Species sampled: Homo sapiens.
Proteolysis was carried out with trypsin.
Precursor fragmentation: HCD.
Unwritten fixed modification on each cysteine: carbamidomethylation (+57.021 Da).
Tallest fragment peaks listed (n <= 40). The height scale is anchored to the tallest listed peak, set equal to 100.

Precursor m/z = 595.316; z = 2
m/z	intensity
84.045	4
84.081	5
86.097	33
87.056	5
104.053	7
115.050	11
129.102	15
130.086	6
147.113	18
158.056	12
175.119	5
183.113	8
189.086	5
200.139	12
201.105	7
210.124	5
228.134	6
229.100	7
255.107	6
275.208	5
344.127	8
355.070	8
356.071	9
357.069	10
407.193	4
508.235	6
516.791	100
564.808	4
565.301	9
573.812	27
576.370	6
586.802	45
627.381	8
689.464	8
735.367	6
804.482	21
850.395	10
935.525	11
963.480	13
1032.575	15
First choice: (carb)-NPMDLSTIKK
Confidence in the match: secure, 99%
Molecular formula: C50H88N14O17S; Monoisotopic mass: 1188.6173 Da; Intensity explained: 66%; Bond coverage: 6 of 9; From protein: Transcription intermediary factor 1-alpha (TRIM24, O15164); Organism: Homo sapiens; Observed mass: 1188.617 Da; Stretches of unproven order: D4-L5, S6-I8
Peak identities: y1 147.113, y2 275.208, y5 576.370, y7 804.482, y8 935.525, y9 1032.575, y9++ 516.791, b1 158.056, b2 255.107, y1-H2O 129.102, y1-NH3 130.086, p-NH3++ 586.802, ST internal 189.086, PM-CO internal 201.105, PM internal 229.100, PMD internal 344.127, immonium K-NH3 84.081, immonium L/I 86.097, immonium N 87.056, immonium M 104.053